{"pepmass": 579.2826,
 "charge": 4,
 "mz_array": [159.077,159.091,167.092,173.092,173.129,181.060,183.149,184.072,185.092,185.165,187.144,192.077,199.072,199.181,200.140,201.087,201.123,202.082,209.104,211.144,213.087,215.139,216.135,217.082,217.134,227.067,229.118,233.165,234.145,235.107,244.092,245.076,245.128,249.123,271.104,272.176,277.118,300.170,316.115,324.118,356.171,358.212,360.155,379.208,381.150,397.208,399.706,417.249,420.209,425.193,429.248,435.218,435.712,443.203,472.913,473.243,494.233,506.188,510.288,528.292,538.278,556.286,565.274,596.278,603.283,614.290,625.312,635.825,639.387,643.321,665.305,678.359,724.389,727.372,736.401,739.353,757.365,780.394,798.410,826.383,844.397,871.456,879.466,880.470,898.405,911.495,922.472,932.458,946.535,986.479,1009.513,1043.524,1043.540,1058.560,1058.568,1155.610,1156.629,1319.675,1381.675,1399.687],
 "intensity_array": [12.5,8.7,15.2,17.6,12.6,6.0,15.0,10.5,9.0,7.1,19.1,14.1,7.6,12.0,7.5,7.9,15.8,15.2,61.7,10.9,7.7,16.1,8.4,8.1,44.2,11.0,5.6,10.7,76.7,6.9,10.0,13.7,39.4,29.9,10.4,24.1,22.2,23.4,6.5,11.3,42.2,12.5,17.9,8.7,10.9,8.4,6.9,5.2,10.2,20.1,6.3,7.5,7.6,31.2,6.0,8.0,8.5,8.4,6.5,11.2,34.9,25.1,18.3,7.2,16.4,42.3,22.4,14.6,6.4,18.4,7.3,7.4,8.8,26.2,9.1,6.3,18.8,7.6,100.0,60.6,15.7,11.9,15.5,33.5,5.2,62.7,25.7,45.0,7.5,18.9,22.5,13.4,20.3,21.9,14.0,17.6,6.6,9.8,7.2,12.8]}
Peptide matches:
  AHFSISNSAEDPFIAIH(+57.02)ADSK: 85%
  another sequence or form: 15%
Molecular formula: C102H152N28O34 | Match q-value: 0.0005 | Residues the ladder does not order: A1-H2, A18-D19, S20-K21
Fragment ions: 159.077 SA internal, 173.092 AE-CO internal, 173.129 SI-CO internal, 184.072 SN-H2O internal, 185.092 DP-CO internal, 201.087 AE internal, 201.123 SI internal, 202.082 SN internal, 209.104 b2, 213.087 DP internal, 216.135 y2-H2O, 217.082 ED-CO internal, 217.134 PF-CO internal, 227.067 ED-H2O internal, 234.145 y2, 235.107 FS internal, 245.076 ED internal, 245.128 PF internal, 316.115 AED internal, 356.171 b3, 358.212 PFI internal, 360.155 DPF internal, 379.208 AIH(+57.02) internal, 381.150 H(+57.02)AD internal, 399.706 y7++, 420.209 y4, 425.193 b4-H2O, 429.248 PFIA internal, 443.203 b4, 494.233 IH(+57.02)AD internal, 528.292 a5, 538.278 b5-H2O, 556.286 b5, 596.278 y5-H2O, 614.290 y5, 625.312 b6-H2O, 635.825 y11++, 643.321 b6, 727.372 y6, 739.353 b7-H2O, 757.365 b7, 780.394 y7-H2O, 798.410 y7, 826.383 b8-H2O, 844.397 b8, 898.405 b9-NH3, 911.495 y8, 1058.560 y9, 1155.610 y10, 1381.675 y12-H2O, 1399.687 y12

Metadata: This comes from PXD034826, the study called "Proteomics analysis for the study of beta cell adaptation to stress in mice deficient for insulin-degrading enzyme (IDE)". Material from Mus musculus was analysed. The sample: strain: NOD; material: pancreatic islets. Digestion was done with trypsin. Acquired on timsTOF. These are deconvoluted peaks, so an ion of higher charge, the precursor included, can appear at its 1+ m/z.